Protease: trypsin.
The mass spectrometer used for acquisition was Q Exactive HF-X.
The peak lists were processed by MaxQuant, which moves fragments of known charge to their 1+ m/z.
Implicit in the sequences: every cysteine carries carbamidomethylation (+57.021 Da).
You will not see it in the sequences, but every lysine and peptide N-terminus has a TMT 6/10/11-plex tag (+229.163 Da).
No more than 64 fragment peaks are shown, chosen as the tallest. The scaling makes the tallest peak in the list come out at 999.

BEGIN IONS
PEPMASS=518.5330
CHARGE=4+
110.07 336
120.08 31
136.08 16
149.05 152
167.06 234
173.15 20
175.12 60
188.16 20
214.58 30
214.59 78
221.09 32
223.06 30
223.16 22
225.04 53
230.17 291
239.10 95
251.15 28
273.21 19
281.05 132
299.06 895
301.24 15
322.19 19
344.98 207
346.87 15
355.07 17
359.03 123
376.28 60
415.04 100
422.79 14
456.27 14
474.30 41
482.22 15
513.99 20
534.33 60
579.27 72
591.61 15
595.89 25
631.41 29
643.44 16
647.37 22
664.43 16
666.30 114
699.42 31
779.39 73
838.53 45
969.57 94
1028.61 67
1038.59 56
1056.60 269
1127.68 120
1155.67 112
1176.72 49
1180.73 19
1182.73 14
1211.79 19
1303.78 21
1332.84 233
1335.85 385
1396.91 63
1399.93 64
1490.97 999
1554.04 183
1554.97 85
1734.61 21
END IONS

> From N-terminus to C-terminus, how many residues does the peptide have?
Peptide length = 13 residues.

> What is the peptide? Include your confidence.
HKNMSVHLSPCFR
How sure: almost certain
Also possible: none found

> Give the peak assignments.
175.12: y1 +R, 322.19: y2 +F, 482.22: y3 +C, 579.27: y4 +P, 666.30: y5 +S, 779.39: y6 +L, 838.53: b3 +HKN, 969.57: b4 +M, 1056.60: b5 +S, 1155.67: b6 +V, 1038.59: b5-H2O, 1028.61: a5, 1127.68: a6, 110.07: Imm-H, 120.08: Imm-F, 230.17: tag ion

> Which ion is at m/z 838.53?
The ion observed at m/z 838.53 is b3. It represents the first 3 residues (HKN), charge 1+.

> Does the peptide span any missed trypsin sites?
Missed cleavages: 1; C-terminal to K2.

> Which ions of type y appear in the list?
y1, y2, y3, y4, y5 and y6.

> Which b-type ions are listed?
b3, b4, b5 and b6.